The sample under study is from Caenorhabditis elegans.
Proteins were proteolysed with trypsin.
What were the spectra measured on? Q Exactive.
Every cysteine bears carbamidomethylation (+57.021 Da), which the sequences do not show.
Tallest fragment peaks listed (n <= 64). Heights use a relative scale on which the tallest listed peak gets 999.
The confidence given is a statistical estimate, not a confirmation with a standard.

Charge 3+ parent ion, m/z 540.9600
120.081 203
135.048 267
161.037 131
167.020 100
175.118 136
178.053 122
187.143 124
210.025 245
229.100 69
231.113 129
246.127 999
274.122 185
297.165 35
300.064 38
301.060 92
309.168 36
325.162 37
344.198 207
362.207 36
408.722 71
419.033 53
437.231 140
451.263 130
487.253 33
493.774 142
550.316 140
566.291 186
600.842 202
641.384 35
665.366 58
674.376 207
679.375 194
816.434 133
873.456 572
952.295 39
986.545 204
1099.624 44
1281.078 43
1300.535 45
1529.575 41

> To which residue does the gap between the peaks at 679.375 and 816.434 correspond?
Spacing 137.059 -> histidine (H), residue mass 137.059.

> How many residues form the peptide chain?
13 residues long.

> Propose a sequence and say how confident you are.
CIFTLLGHLDYIR
Est. probability: 99%

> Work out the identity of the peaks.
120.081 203 F immonium
135.048 267 none
161.037 131 none
167.020 100 none
175.118 136 y1
178.053 122 none
187.143 124 none
210.025 245 none
229.100 69 none
231.113 129 none
246.127 999 a2
274.122 185 b2
297.165 35 none
300.064 38 none
301.060 92 none
309.168 36 none
325.162 37 none
344.198 207 internal IFT-H2O
362.207 36 internal IFT
408.722 71 y6^2
419.033 53 none
437.231 140 y7^2
451.263 130 y3
487.253 33 none
493.774 142 y8^2
550.316 140 y9^2
566.291 186 y4
600.842 202 y10^2
641.384 35 none
665.366 58 y11-H2O^2
674.376 207 y11^2
679.375 194 y5
816.434 133 y6
873.456 572 y7
952.295 39 none
986.545 204 y8
1099.624 44 y9
1281.078 43 none
1300.535 45 none
1529.575 41 none

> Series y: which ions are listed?
y1, y3, y4, y5, y6, y7, y8, y9, y10 and y11.

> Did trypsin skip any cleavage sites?
No missed sites.

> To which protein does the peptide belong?
Coatomer subunit alpha (copa-1, Q9N4H7), residues 87 to 99.